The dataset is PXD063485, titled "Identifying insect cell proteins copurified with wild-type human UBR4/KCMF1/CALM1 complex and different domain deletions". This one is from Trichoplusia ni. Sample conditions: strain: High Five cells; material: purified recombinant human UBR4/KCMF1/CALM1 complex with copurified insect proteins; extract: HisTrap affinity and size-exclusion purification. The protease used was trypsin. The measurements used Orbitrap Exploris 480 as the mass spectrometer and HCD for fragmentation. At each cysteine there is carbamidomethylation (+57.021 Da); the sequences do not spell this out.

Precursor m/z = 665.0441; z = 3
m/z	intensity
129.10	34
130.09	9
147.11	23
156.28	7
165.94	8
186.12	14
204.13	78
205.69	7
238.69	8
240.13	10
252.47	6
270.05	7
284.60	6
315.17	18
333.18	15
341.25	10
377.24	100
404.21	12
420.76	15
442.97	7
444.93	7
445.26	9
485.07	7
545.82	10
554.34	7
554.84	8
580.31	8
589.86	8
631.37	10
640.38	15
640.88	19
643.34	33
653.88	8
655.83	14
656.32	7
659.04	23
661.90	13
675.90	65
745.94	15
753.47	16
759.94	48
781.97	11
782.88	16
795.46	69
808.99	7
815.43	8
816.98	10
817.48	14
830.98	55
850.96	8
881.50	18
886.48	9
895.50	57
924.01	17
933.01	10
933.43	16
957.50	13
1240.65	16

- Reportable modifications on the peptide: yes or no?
  No reportable modification.

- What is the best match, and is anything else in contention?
  LIRRVDSPVAATAPAAAEGK (confidence 99%)

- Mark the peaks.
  {"147.11": "y1", "204.13": "y2", "333.18": "y3", "404.21": "y4", "643.34": "y7", "815.43": "y9", "957.50": "y11", "1240.65": "y14", "753.47": "b6", "377.24": "b6++", "420.76": "b7++", "554.34": "b10++", "589.86": "b11++", "640.38": "b12++", "675.90": "b13++", "759.94": "b15++", "795.46": "b16++", "830.98": "b17++", "895.50": "b18++", "924.01": "b19++", "129.10": "y1-H2O", "130.09": "y1-NH3", "186.12": "y2-H2O", "315.17": "y3-H2O", "545.82": "b10-NH3++", "631.37": "b12-H2O++", "659.04": "parent-H2O+++", "240.13": "int. APA", "554.84": "b10++ iso1", "640.88": "b12++ iso1"}

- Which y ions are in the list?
  y1, y2, y3, y4, y7, y9, y11 and y14.